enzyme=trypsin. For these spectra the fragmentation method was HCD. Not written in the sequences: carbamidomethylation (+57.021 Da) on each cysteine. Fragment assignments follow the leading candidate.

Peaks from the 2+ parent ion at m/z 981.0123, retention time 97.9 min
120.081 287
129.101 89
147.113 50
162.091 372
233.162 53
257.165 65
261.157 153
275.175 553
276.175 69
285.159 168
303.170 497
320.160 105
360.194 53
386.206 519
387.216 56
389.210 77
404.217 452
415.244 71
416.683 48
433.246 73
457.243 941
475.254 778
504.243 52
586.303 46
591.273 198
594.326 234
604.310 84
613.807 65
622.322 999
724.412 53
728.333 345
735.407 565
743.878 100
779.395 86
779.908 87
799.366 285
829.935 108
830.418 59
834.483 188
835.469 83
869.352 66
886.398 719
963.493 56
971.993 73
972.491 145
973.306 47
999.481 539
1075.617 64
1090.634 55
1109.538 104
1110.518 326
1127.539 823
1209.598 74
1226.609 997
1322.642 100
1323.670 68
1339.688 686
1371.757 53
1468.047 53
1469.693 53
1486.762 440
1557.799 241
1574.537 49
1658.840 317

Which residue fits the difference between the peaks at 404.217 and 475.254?
Spacing 71.037 -> alanine (A), residue mass 71.037.

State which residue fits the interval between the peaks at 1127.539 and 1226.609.
The spacing of 99.070 matches valine (V), whose residue mass is 99.068.

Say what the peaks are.
120.081 = immonium F, 129.101 = y(1)-18, 147.113 = y(1), 162.091 = a(1), 261.157 = y(2), 275.175 = a(2), 285.159 = b(2)-18, 303.170 = b(2), 320.160 = int. TAF, 386.206 = b(3)-18, 389.210 = y(3), 404.217 = b(3), 433.246 = int. LTAF, 457.243 = b(4)-18, 475.254 = b(4), 504.243 = y(4), 591.273 = y(5), 594.326 = a(5), 604.310 = b(5)-18, 613.807 = y(11)(2+), 622.322 = b(5), 728.333 = y(6), 735.407 = b(6), 743.878 = y(13)(2+), 779.395 = y(14)(2+), 799.366 = y(7), 829.935 = y(15)(2+), 834.483 = b(7), 886.398 = y(8), 971.993 = precursor-18(2+), 972.491 = precursor-17(2+), 999.481 = y(9), 1075.617 = b(9), 1109.538 = y(10)-18, 1110.518 = y(10)-17, 1127.539 = y(10), 1226.609 = y(11), 1339.688 = y(12), 1486.762 = y(13), 1557.799 = y(14), 1658.840 = y(15)

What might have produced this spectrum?
[Acetyl]-FLTAFLVQISAHSDQNK
Confidence: secure, 99%